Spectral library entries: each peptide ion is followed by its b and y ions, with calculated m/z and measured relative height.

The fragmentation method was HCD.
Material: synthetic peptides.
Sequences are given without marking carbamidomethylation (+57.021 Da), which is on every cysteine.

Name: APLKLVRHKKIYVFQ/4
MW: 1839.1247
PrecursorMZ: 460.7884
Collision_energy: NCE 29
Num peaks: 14
147.08 61 y1
169.10 17 b2
282.18 4 b3
294.14 9 y2
389.77 3 b7++
410.28 2 b4
516.34 100 b13+++
520.32 5 y12+++
522.35 3 b9++
565.36 74 b14+++
586.39 4 b10++
642.93 8 b11++
724.47 14 b12++
774.00 17 b13++

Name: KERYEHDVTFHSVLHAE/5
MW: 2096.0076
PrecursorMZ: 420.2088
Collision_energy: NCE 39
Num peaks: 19
148.06 100 y1
219.10 33 y2
235.12 3 y4++
258.14 5 b2
356.16 62 y3
396.70 20 y7++
422.21 34 b6++
469.24 24 y4
470.24 6 y8++
479.72 46 b7++
510.58 5 b12+++
529.26 14 b8++
568.31 7 y5
579.78 10 b9++
653.31 16 b10++
655.34 13 y6
706.35 7 b5
792.40 5 y7
958.44 4 b7

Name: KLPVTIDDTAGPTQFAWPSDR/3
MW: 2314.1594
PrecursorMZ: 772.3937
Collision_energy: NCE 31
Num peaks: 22
175.12 19 y1
237.62 2 y4++
242.19 10 b2
290.15 2 y2
330.66 3 y5++
366.18 2 y6++
377.18 5 y3
474.23 100 y4
602.79 8 y10++
660.31 53 y5
719.38 5 b14++
731.35 57 y6
878.42 47 y7
882.49 3 b8
921.48 3 b17++
983.54 5 b9
1006.47 15 y8
1054.58 10 b10
1107.52 8 y9
1111.60 12 b11
1204.57 6 y10
1261.60 6 y11

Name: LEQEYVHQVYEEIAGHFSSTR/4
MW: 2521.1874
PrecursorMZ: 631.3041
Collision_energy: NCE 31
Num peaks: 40
175.12 8 y1
243.13 99 b2
363.20 5 y3
367.68 30 y6++
371.19 10 b3
396.19 23 y7++
431.71 25 y8++
450.23 22 y4
488.25 24 y9++
500.24 5 b4
514.25 8 b8++
552.78 17 y10++
587.62 48 y15+++
597.30 41 y5
617.30 20 y11++
620.64 16 y16+++
674.99 35 y17+++
698.83 41 y12++
709.83 3 b11++
718.01 60 y18+++
734.36 17 y6
748.36 19 y13++
749.68 8 b19+++
760.69 100 y19+++
762.37 4 b6
791.38 43 y7
803.71 66 y20+++
812.39 24 y14++
862.42 40 y8
880.92 41 y15++
899.43 4 b7
930.46 8 y16++
975.50 9 y9
1011.99 8 y17++
1027.48 5 b8
1076.51 6 y18++
1104.54 6 y10
1126.55 4 b9
1233.59 4 y11
1396.65 4 y12

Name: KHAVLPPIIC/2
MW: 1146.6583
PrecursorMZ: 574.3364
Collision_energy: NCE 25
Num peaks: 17
179.05 100 y1
266.16 4 b2
292.13 69 y2
323.71 3 b6++
337.20 2 b3
372.23 20 b7++
428.77 31 b8++
436.27 10 b4
485.32 20 b9++
502.27 5 y4
549.35 60 b5
599.32 55 y5
646.40 4 b6
712.41 6 y6
743.46 2 b7
856.54 86 b8
969.62 60 b9

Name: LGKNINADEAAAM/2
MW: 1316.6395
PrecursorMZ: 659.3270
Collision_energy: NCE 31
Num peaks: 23
150.06 100 y1
171.11 3 b2
221.10 96 y2
292.13 11 y3
299.21 4 b3
320.69 1 b6++
356.21 2 b7++
363.17 4 y4
413.25 11 b4
413.72 19 b8++
478.25 51 b9++
513.76 65 b10++
526.33 20 b5
549.28 19 b11++
584.80 4 b12++
640.38 13 b6
711.41 18 b7
826.44 12 b8
955.48 15 b9
1026.52 25 b10
1097.56 33 b11
1168.60 12 b12
1204.56 1 y12